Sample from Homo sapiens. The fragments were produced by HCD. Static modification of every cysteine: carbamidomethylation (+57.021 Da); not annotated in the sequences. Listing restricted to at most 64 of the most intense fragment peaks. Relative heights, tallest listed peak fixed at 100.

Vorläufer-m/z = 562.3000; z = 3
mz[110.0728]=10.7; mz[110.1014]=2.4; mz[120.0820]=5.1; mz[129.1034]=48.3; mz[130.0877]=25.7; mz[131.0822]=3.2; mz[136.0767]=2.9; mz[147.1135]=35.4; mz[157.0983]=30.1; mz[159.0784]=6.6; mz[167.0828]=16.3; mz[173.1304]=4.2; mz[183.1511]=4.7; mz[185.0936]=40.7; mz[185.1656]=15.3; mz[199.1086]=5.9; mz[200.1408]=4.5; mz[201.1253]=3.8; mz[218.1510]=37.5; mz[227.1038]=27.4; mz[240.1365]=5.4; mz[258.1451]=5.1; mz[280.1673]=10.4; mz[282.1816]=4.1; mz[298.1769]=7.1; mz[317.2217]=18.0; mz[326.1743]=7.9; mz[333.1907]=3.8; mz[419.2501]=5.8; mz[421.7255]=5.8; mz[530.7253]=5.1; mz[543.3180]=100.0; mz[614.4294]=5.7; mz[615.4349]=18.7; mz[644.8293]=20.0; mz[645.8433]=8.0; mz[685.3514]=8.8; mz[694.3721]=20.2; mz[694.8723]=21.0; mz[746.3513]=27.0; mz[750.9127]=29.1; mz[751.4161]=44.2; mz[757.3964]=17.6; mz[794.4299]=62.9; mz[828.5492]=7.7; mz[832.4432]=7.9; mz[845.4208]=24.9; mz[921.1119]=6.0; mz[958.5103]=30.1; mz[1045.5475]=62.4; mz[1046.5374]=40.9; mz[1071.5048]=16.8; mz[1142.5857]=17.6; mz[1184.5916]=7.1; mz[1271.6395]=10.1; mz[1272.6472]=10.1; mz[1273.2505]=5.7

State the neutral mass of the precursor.
1683.878 Da, the result of (m/z minus 1.00728) times 3.

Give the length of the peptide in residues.
The peptide is 15 residues long.

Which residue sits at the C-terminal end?
Lysine, symbol K.

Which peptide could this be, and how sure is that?
- PSLVYRPDVDPEVAK (strong, 90%)

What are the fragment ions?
{"y1-H2O": 129.1034, "y1-NH3": 130.0877, "immonium Y": 136.0767, "y1": 147.1135, "a2": 157.0983, "b2-H2O": 167.0828, "b2": 185.0936, "int(PE-CO)": 199.1086, "y2-H2O": 200.1408, "y2-NH3": 201.1253, "y2": 218.1510, "int(PE)": 227.1038, "b3-H2O": 280.1673, "b3": 298.1769, "y3": 317.2217, "int(PEV)": 326.1743, "y5": 543.3180, "y11²⁺": 644.8293, "y12-H2O²⁺": 685.3514, "y12²⁺": 694.3721, "y12²⁺ M+1": 694.8723, "y13²⁺": 750.9127, "y13²⁺ M+1": 751.4161, "y14²⁺": 794.4299, "b10": 1142.5857, "y11-NH3": 1271.6395, "y11-NH3 M+1": 1272.6472}

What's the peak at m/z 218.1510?
The ion y2 gives the peak at m/z 218.1510; it corresponds to the last 2 residues (AK), charge 1+.